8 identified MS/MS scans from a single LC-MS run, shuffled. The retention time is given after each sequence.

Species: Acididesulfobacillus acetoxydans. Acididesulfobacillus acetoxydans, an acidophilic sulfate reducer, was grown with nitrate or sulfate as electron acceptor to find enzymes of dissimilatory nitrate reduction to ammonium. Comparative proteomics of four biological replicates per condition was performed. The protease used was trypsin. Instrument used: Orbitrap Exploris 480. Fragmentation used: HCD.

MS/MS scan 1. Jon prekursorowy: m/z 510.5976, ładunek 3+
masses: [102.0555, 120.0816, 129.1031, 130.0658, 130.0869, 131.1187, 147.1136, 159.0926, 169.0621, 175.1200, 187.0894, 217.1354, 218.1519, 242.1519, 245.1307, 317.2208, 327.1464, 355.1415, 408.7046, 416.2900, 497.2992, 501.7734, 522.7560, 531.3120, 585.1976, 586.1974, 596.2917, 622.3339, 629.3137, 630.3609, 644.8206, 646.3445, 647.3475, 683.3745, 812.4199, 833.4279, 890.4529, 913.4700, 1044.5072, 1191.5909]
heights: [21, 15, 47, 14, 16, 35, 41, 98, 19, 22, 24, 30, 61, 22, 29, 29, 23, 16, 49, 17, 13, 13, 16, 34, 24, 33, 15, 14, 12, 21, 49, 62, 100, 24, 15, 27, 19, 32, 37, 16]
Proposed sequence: LQPFMTEWGHKR, 99%
Peak labels:
ion	m/z
Imm-E	102.0555
Imm-F	120.0816
Imm-W	159.0926
y1	175.1200
b2	242.1519
y4	497.2992
y8^2	522.7560
y9^2	596.2917
y10^2	644.8206
y5	683.3745
y6	812.4199
y7	913.4700
y8	1044.5072
y9	1191.5909
RT: 21.2 min

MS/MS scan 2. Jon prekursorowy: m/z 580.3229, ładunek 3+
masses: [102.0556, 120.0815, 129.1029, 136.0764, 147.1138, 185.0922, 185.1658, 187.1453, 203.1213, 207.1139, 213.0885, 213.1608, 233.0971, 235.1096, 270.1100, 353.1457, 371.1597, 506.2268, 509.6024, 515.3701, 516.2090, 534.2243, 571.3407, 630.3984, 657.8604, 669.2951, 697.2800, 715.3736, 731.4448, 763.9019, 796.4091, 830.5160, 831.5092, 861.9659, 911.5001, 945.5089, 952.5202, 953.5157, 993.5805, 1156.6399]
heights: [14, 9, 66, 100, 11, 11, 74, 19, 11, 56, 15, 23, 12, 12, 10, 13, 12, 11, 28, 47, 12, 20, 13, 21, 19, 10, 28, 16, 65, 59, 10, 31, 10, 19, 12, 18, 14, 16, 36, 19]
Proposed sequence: VLPDGTYYVTDVRLK, 99%
Peak labels:
ion	m/z
y1-18	129.1029
Imm-Y	136.0764
y1	147.1138
int(PD-28)	185.0922
a2	185.1658
int(PD)	213.0885
b2	213.1608
int(PDG)	270.1100
int(PDGT)	371.1597
y13^3	509.6024
y4	515.3701
int(PDGTY)	534.2243
y5	630.3984
y11^2	657.8604
y12^2	715.3736
y6	731.4448
y13^2	763.9019
y7	830.5160
y8	993.5805
y9	1156.6399
RT: 26.1 min

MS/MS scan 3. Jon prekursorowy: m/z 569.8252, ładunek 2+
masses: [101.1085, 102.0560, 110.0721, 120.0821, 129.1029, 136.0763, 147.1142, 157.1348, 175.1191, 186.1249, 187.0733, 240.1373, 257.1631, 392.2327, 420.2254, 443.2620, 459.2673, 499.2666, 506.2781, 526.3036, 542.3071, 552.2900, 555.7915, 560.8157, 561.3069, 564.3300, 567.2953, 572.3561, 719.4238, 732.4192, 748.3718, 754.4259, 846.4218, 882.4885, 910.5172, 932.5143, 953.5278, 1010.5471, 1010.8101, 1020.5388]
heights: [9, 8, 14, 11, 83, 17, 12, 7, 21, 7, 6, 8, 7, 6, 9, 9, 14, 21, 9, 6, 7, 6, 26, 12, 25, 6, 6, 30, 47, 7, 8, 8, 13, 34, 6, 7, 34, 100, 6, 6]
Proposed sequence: KGAYFINVAR, 99%
Peak labels:
ion	m/z
a1	101.1085
Imm-F	120.0821
Imm-Y	136.0763
y1	175.1191
b2	186.1249
b3-17	240.1373
b3	257.1631
a4	392.2327
b4	420.2254
y4	459.2673
prec-18^2	560.8157
prec-17^2	561.3069
b5	567.2953
y5	572.3561
y6	719.4238
y7	882.4885
y8	953.5278
y9	1010.5471
RT: 18.0 min

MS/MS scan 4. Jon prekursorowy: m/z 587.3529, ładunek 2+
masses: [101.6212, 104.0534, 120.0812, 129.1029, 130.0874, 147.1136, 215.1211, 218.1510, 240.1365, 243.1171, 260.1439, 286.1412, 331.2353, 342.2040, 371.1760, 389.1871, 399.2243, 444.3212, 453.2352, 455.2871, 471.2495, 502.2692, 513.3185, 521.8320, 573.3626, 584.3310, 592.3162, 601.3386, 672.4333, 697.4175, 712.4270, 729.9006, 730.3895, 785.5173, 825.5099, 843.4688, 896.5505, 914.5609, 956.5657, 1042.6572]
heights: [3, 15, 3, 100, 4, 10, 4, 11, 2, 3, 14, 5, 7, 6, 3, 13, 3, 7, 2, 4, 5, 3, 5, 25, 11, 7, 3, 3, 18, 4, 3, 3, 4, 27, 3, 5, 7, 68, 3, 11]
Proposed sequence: MKELVELLAK, 99%
Peak labels:
ion	m/z
Imm-M	104.0534
y1-18	129.1029
y1-17	130.0874
y1	147.1136
y2	218.1510
b2-17	243.1171
b2	260.1439
y3	331.2353
int(ELV)	342.2040
b3-18	371.1760
b3	389.1871
y4	444.3212
int(LVEL)	455.2871
int(ELVE)	471.2495
b4	502.2692
y9-17^2	513.3185
y9^2	521.8320
y5	573.3626
b5	601.3386
y6	672.4333
b6	730.3895
y7	785.5173
b7	843.4688
y8-18	896.5505
y8	914.5609
y9	1042.6572
RT: 26.5 min

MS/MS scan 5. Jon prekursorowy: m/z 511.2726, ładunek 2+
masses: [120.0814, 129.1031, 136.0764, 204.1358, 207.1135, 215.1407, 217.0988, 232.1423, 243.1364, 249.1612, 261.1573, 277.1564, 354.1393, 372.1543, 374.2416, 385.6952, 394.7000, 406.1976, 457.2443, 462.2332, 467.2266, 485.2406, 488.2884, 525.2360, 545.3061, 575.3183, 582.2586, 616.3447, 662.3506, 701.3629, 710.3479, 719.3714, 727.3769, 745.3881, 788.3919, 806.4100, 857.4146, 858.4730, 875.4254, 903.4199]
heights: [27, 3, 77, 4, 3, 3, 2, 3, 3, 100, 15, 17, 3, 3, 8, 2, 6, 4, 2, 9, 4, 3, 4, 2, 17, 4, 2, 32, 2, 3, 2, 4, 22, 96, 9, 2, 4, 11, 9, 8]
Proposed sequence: YIEAGNLGGK, 99%
Peak labels:
ion	m/z
y1-18	129.1031
Imm-Y	136.0764
y2	204.1358
int(IE-28)	215.1407
int(IE)	243.1364
a2	249.1612
y3	261.1573
b2	277.1564
int(EAGN)	372.1543
y4	374.2416
b3	406.1976
y5	488.2884
y6	545.3061
y7	616.3447
y8-18	727.3769
y8	745.3881
b9-18	857.4146
y9	858.4730
b9	875.4254
RT: 12.8 min

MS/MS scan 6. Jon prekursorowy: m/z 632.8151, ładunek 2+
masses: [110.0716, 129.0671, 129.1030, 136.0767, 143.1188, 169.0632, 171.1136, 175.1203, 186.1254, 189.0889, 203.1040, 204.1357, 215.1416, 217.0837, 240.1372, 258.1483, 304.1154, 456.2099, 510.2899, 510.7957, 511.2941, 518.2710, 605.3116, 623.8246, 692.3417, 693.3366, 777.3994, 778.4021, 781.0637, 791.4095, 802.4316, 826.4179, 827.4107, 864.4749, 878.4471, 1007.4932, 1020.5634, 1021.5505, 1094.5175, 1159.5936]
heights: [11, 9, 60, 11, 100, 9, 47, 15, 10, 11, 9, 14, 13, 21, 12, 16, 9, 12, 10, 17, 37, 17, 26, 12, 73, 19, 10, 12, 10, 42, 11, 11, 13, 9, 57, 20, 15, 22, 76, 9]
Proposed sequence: AVSESVSSWQGK, 99%
Peak labels:
ion	m/z
y1-18	129.1030
a2	143.1188
b2	171.1136
y2-18	186.1254
int(SE-28)	189.0889
y2	204.1357
int(SE)	217.0837
b3-18	240.1372
b3	258.1483
int(SES)	304.1154
b5-18	456.2099
y4	518.2710
y5	605.3116
y6	692.3417
y7	791.4095
y8	878.4471
y9	1007.4932
y10	1094.5175
RT: 15.2 min

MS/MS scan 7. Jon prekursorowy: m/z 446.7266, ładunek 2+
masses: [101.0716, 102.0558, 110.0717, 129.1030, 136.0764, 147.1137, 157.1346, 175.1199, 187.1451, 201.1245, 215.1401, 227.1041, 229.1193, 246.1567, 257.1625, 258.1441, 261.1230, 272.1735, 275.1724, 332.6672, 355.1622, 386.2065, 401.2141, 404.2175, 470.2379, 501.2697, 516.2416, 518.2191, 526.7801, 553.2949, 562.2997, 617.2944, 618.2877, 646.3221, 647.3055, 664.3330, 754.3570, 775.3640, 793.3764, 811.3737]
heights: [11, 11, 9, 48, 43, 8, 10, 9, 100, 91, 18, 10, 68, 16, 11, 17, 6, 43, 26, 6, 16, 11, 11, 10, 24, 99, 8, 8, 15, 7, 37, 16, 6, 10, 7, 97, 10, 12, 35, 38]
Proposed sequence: VEYPEQK, 99%
Peak labels:
ion	m/z
Imm-Q	101.0716
Imm-E	102.0558
y1-18	129.1030
Imm-Y	136.0764
y1	147.1137
a2	201.1245
int(PE)	227.1041
b2	229.1193
y2-18	257.1625
y2-17	258.1441
int(YP)	261.1230
y2	275.1724
y5^2	332.6672
int(PEQ)	355.1622
y3-18	386.2065
y3	404.2175
y4	501.2697
y5-18	646.3221
y5-17	647.3055
y5	664.3330
y6-18	775.3640
y6	793.3764
Probably mixed in: TLALKGHTDEPR (3+), giving y1 175.1199, b2 215.1401, y2 272.1735, y3 401.2141, y4 516.2416, y5 617.2944, y7 811.3737
RT: 8.2 min

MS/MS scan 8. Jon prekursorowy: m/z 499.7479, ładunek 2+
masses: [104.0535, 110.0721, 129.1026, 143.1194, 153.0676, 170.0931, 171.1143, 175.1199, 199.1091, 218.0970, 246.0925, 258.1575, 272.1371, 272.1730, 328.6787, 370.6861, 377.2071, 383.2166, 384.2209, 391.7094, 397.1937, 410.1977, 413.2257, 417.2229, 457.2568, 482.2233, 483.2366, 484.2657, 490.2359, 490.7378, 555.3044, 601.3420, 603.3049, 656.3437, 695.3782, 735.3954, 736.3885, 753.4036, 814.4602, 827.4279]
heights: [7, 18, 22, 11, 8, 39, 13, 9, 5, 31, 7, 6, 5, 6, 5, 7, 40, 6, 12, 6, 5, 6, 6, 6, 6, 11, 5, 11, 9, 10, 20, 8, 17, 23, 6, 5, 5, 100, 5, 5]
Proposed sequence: NMPTAAHTR, 99%
Peak labels:
ion	m/z
Imm-M	104.0535
Imm-H	110.0721
int(PT-28)	171.1143
y1	175.1199
int(PT)	199.1091
a2	218.0970
b2	246.0925
y2-18	258.1575
y6^2	328.6787
y7^2	377.2071
y3	413.2257
y4	484.2657
prec-18^2	490.7378
y5	555.3044
y6	656.3437
y7-18	735.3954
y7	753.4036
RT: 5.7 min